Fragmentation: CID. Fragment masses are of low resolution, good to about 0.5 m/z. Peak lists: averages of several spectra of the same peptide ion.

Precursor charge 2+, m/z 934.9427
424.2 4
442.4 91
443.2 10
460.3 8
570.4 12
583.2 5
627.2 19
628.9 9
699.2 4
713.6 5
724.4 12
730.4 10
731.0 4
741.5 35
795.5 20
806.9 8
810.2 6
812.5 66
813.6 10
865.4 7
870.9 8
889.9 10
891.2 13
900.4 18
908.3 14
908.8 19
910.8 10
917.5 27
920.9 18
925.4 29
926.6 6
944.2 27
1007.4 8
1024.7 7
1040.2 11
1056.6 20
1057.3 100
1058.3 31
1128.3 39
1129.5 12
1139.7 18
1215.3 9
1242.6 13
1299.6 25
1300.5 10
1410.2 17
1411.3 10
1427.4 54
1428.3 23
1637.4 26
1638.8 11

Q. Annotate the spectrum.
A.
  424.2 y4-H2O
  442.4 y4
  443.2 y4 13C
  570.4 y5 or y11^2+
  583.2 b5
  627.2 y6
  724.4 y7-NH3
  730.4 b6
  741.5 y7
  812.5 y8
  813.6 y8 13C
  908.3 y9-NH3
  925.4 y9
  926.6 y9 13C
  944.2 b8
  1007.4 y10-NH3
  1024.7 y10
  1040.2 b9-NH3
  1057.3 b9
  1058.3 b9 13C
  1128.3 b10
  1129.5 b10 13C
  1139.7 y11
  1242.6 b11
  1299.6 b12
  1300.5 b12 13C
  1427.4 b13
  1428.3 b13 13C
  1637.4 b15

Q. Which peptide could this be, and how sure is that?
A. MSNCFFDVIANGQPLGR (prob. 0.99)